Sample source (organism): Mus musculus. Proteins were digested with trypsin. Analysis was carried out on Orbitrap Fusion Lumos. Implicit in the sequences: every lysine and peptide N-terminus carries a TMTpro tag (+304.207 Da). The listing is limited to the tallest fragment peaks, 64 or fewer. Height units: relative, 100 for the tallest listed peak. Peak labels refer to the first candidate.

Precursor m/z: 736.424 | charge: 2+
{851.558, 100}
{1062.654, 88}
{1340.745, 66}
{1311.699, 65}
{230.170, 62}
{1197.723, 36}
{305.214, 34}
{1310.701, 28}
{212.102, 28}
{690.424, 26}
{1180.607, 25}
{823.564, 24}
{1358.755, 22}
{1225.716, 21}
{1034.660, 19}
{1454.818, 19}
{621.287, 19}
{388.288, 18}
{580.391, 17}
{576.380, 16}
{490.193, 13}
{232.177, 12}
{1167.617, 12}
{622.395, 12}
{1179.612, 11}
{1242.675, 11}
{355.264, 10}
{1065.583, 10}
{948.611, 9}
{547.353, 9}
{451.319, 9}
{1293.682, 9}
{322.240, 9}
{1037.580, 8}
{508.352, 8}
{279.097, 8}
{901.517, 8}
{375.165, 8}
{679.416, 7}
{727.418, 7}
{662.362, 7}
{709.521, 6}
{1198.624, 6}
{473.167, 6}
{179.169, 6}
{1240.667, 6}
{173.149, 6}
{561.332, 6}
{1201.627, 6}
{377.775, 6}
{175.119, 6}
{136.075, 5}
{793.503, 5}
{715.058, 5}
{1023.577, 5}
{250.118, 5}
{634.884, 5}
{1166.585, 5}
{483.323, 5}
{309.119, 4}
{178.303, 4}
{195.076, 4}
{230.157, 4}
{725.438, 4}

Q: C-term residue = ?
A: The residue is leucine or isoleucine (L/I).

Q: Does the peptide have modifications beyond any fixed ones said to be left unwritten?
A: No reportable modification.

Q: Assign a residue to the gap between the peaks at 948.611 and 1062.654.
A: Between the peaks lies a gap of 114.043, matching asparagine (N), for which the residue mass is 114.043.

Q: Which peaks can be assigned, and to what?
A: 621.29 y5, 851.56 b2 +KN, 948.61 b3 +P, 1062.65 b4 +N, 1225.72 b5 +Y, 1340.75 b6 +D, 662.36 b6-NH3++, 709.52 a1, 823.56 a2, 1034.66 a4, 1197.72 a5, 727.42 prec-H2O++, 375.17 internal PNY, 490.19 internal PNYD, 136.08 imm. Y, 305.21 whole tag

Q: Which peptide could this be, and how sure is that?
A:
  KNPNYDL (strong, 85%)

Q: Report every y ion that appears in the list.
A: y5.

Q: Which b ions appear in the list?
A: b2, b3, b4, b5 and b6.